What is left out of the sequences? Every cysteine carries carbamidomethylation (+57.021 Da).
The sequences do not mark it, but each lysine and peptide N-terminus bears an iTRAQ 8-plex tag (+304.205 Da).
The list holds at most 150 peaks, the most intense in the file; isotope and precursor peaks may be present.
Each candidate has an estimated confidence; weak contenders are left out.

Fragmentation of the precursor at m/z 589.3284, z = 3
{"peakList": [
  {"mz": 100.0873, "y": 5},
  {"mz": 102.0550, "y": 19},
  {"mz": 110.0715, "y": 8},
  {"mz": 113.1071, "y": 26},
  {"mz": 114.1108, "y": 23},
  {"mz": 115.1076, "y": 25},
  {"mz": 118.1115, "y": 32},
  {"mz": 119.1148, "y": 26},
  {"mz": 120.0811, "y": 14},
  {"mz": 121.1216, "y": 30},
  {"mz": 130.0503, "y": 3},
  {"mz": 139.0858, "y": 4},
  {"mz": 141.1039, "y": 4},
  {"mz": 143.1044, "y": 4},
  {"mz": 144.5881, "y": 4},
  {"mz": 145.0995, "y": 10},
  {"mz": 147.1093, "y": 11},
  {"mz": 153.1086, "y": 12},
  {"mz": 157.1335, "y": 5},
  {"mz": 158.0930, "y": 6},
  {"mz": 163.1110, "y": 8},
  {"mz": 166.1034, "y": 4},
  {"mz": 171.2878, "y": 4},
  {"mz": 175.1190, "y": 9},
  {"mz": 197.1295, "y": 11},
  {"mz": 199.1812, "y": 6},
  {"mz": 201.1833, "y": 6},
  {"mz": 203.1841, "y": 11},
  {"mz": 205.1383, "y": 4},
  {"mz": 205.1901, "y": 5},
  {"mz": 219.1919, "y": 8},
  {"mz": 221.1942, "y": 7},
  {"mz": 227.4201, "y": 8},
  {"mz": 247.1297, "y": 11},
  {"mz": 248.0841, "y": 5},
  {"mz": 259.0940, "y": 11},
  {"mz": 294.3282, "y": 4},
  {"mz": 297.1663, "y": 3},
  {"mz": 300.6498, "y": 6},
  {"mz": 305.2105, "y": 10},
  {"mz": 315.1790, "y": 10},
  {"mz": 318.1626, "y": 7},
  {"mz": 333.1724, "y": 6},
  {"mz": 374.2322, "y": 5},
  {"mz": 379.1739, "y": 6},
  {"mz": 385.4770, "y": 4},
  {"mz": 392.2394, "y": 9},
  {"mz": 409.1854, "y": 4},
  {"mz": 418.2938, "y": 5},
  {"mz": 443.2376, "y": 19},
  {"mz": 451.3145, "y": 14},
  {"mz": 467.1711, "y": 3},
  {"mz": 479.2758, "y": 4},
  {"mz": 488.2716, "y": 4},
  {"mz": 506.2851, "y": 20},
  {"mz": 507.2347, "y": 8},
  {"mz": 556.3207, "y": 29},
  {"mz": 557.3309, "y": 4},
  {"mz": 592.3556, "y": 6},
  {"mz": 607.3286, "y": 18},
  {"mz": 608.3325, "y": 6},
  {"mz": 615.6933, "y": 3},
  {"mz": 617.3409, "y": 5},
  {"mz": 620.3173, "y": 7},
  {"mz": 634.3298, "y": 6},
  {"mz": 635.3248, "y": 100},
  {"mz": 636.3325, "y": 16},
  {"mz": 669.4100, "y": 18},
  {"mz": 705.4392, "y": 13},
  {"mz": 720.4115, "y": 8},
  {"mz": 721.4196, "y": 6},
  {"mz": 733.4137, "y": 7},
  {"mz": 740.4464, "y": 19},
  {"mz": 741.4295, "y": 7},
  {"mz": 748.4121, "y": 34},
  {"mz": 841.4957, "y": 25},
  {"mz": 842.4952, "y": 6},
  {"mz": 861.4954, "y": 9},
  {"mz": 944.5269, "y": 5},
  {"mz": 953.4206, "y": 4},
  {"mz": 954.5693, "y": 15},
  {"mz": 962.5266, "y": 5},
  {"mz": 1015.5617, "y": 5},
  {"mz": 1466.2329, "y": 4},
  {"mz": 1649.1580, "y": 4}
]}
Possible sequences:
1. SNEILTAIIQGM(+15.99)R: 0.99
Modified residues: oxidation on M12 | Precursor error: -4.4 ppm | Explained intensity: 57% | Cleavages seen: 10 of 12 | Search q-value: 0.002 | Protein match: Importin subunit beta-1 (KPNB1, A0A452ENC7) | Protein's organism: Capra hircus | Measured neutral mass: 1764.963 Da
Labelled peaks:
- imm(E), 102.0550
- tag reporter, 113.1071
- tag reporter, 114.1108
- tag reporter, 115.1076
- tag reporter, 118.1115
- tag reporter, 119.1148
- tag reporter, 121.1216
- y(1)-NH3, 158.0930
- y(1), 175.1190
- whole tag, 305.2105
- y(3)-CH4SO, 315.1790
- y(3), 379.1739
- b(1), 392.2394
- y(4)-CH4SO, 443.2376
- b(2)-H2O, 488.2716
- b(2), 506.2851
- y(4), 507.2347
- y(5)-CH4SO, 556.3207
- y(10)-H2O²⁺, 557.3309
- a(3), 607.3286
- a(3)+i, 608.3325
- y(5), 620.3173
- b(3), 635.3248
- b(3)+i, 636.3325
- b(4), 748.4121
- b(5), 861.4954
- b(6)-H2O, 944.5269
- y(9)-CH4SO, 954.5693
- b(6), 962.5266
- b(7)-H2O, 1015.5617

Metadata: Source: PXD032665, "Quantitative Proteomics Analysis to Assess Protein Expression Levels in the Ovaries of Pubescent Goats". The sample under study is from Capra hircus. Conditions of this sample: strain: Anhui white goat; material: ovary; itraq mix: prepubertal and pubertal ovaries. Peptides were generated by digestion with trypsin. Which instrument? Q Exactive HF.